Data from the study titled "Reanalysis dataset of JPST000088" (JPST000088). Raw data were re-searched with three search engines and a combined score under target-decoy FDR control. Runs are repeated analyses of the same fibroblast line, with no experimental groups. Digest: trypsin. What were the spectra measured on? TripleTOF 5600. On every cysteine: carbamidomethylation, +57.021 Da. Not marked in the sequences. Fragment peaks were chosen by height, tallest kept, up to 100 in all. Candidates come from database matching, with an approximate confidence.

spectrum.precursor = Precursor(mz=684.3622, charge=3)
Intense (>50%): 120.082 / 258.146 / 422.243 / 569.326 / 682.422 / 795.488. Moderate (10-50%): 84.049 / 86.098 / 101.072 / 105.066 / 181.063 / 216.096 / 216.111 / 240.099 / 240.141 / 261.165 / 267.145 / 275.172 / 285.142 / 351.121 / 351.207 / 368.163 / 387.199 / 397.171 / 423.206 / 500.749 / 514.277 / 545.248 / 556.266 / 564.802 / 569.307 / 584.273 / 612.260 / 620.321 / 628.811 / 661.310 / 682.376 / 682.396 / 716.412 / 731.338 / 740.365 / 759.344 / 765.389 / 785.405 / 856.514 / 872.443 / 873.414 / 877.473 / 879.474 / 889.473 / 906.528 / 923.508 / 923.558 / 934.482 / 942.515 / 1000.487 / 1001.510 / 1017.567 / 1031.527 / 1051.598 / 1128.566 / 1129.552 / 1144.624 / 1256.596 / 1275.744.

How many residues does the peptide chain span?
16 residues long.

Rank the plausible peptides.
SQMQHFLQQQIIFFQK
Certainty: near certain, 99%

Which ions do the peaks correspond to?
795.49 = y6, 120.08 = imm. F, 258.15 = y2-NH3, 422.24 = y3, 682.40 = y5, 86.10 = imm. L/I, 216.10 = b2, 1000.49 = b8, 628.81 = b10^2+, 397.17 = int MQH, 906.53 = y7-NH3, 423.21 = int FFQ, 101.07 = imm. Q, 1051.60 = y8, 275.17 = y2, 556.27 = b9-NH3^2+, 612.26 = b5, 923.56 = y7, 500.75 = b8^2+, 1256.60 = b10, 569.31 = y4

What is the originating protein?
Isoform 2 of Sorting nexin-18 (SNX18, Q96RF0-2), residues 594 to 609.

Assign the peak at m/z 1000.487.
mz=1000.487; ion=b8; description=the first 8 residues (SQMQHFLQ), charge 1+

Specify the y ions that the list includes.
y2, y3, y4, y5, y6, y7 and y8.

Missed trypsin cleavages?
It has none.